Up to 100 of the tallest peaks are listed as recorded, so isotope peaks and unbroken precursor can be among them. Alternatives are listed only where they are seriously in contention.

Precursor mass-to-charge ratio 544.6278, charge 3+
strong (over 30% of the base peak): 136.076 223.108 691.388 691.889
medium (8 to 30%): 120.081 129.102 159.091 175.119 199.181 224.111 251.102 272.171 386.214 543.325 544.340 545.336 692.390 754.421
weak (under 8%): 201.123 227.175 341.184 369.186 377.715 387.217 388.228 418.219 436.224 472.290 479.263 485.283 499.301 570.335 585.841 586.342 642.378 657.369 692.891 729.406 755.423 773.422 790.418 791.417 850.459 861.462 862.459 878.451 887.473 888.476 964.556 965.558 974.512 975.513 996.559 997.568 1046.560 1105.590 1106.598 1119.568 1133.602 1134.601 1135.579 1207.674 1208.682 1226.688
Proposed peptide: SYGGFRPLPSALPNR
Estimated confidence: very strong, 99%
Elemental formula: C74H114N22O20 | Measured neutral mass: 1630.862 Da
Assignments: 175.119 y1; 386.214 y3; 499.301 y4; 570.335 y5; 657.369 y6; 754.421 y7; 377.715 y7^2; 964.556 y9; 691.388 y13^2; 251.102 b2; 878.451 b8; 369.186 y3-17; 223.108 a2; 850.459 a8; 418.219 internal-GGFR; 120.081 imm. F; 136.076 imm. Y; 224.111 a2+i; 387.217 y3+i; 691.889 y13^2+i; 692.390 y13^2+2i; 692.891 y13^2+3i; 755.423 y7+i; 965.558 y9+i

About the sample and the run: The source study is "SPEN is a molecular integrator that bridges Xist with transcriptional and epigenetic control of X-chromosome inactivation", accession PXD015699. Species sampled: Mus musculus. Experimental condition: material: nuclear extract; extract: GFP-trap immunoprecipitate. Protease for the digest: trypsin. Fragment spectra were generated by HCD and measured on Q Exactive HF-X.